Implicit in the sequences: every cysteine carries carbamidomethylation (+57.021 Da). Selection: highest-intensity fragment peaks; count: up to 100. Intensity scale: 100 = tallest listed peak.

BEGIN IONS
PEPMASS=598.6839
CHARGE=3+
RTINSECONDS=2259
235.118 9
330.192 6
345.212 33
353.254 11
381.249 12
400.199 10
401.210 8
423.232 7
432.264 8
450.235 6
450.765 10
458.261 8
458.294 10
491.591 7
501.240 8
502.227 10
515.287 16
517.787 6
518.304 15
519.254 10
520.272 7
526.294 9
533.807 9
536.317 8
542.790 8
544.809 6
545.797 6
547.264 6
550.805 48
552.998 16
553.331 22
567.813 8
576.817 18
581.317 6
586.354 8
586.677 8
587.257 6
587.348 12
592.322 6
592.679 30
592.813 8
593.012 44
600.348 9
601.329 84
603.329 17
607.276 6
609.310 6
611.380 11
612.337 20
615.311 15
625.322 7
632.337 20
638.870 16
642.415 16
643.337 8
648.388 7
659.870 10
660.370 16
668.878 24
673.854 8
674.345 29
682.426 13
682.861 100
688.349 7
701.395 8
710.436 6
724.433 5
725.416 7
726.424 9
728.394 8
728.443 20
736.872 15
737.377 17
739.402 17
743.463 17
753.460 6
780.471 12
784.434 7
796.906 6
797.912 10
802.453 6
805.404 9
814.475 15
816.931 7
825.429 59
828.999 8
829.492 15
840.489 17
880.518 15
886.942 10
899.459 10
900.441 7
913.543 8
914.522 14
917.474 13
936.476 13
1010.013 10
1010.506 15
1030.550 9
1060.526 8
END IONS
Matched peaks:
345.212	y3 +PTK
458.294	y4 +I
642.415	y6 +AI
743.463	y7 +T
880.518	y8 +H
533.807	y9²⁺ +W
638.870	y11²⁺ +PI
780.471	y14²⁺ +LGI
828.999	y15²⁺ +P
552.998	y15³⁺
235.118	b2 +HP
518.304	b5 +LGI
728.443	b7 +PI
914.522	b8 +W
526.294	b9²⁺ +H
576.817	b10²⁺ +T
612.337	b11²⁺ +A
668.878	b12²⁺ +I
725.416	b13²⁺ +I
330.192	b3-H2O
710.436	b7-H2O
567.813	b10-H2O²⁺
603.329	b11-H2O²⁺
659.870	b12-H2O²⁺
592.679	parent-H2O³⁺
593.012	parent-NH3³⁺
381.249	int(PLGI)
423.232	int(HTAI)
553.331	y15³⁺ 13C
Best hit: HPLGIPIWHTAIIPTK (near certain, 99%)
PTMs: none | Elemental formula: C87H136N22O19 | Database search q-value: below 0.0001 | Precursor neutral mass: 1793.030 Da | Order not shown by the fragments: L3-I5, P6-I7, P14-K16
Likely interfering peptide: QFKDIIGDIYTAEVHHVRPR, charge 4, m/z 599.32; its peaks: b4 519.254, b5 632.337, b8 917.474, b9 1030.550

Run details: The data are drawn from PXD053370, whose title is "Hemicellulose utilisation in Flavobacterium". Material from Flavobacterium sp. F52 was analysed. Recorded for this sample: strain: DSM2064 (UW101); material: whole cells; medium: minimal A medium with xyloglucan. The proteins had been digested by trypsin. MS/MS acquired on Orbitrap Fusion.